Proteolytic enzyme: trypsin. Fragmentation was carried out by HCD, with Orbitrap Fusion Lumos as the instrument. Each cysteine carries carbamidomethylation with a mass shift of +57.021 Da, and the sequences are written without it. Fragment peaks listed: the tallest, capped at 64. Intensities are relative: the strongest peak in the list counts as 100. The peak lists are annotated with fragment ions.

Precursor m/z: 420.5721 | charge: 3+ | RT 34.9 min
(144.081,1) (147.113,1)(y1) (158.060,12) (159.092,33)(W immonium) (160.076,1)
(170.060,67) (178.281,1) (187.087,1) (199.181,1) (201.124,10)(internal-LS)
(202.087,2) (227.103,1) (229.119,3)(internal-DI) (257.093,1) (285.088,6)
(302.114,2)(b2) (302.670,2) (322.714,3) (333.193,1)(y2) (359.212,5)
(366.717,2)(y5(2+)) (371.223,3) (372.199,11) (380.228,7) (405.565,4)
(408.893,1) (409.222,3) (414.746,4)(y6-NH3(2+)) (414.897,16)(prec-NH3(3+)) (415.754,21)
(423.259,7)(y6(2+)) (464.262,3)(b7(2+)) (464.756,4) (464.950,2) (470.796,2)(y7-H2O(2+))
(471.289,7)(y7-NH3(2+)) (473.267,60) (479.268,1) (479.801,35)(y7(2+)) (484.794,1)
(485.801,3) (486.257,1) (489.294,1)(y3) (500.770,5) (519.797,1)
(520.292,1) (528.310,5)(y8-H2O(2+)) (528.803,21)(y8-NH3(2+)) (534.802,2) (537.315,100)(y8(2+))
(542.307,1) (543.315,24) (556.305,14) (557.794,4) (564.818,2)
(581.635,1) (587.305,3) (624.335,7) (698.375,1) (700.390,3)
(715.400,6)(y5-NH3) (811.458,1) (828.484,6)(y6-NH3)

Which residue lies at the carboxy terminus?
Lysine, K.

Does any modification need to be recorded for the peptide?
No.

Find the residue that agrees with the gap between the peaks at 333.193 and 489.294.
Spacing 156.101 -> arginine (R), residue mass 156.101.

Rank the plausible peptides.
WDILSRRWK (0.99)

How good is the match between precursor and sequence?
theoretical_mz=420.5718; error=+0.8 ppm.